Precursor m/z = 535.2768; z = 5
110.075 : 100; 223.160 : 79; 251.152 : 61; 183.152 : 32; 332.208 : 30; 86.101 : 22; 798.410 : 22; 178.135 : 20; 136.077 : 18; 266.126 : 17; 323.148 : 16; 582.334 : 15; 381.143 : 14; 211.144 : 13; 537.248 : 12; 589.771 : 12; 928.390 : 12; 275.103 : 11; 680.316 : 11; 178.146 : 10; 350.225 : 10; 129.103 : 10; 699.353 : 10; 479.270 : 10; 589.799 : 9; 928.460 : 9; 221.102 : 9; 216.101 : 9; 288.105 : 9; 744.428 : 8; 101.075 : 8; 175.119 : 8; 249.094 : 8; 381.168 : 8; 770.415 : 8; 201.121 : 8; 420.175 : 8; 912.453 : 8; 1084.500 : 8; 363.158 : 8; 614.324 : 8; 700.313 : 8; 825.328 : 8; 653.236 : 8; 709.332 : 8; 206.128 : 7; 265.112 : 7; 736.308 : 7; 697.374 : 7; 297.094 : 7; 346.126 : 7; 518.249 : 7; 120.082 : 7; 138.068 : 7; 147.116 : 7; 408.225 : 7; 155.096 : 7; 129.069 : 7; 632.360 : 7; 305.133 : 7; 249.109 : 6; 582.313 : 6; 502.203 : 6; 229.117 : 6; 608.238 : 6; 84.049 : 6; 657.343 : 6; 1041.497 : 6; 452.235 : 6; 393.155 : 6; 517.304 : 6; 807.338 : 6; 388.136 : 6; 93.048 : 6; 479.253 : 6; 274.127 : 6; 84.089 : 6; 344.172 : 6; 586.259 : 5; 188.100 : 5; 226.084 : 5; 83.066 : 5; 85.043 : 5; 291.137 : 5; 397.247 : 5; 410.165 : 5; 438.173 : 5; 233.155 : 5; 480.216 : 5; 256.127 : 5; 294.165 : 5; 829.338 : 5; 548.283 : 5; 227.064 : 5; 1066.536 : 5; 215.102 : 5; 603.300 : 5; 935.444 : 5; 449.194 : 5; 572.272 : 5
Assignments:
- 110.075: H immonium
- 129.103: y1-H2O
- 136.077: Y immonium
- 147.116: y1
- 223.160: a2
- 251.152: b2
- 323.148: internal-GQH
- 332.208: b3-H2O
- 350.225: b3
- 438.173: internal-DGQH
- 479.270: b4
- 582.334: y5
- 589.771: b10^2
- 697.374: y6
- 699.353: b6
- 798.410: b7
- 912.453: y8
- 1066.536: y10-H2O
Best candidate: HLVEYGVHQDVTPIATNTDGQHLK
Conf.: 90%
Mods: none
Molecular formula: C117H182N34O38
Calculated monoisotopic mass: 2671.3354 Da
Error: +4.6 ppm
Share of listed intensity explained: 40%
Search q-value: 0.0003
Protein: Cell division protein FtsZ (ftsZ, P56097)
Neutral mass: 2671.348 Da
Residues the ladder does not order: H1-L2, Y5-G6, H8-D10, V11-T16, N17-T18, G20-L23

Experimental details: Experimental condition: organism: Helicobacter pylori. Protease for the digest: trypsin.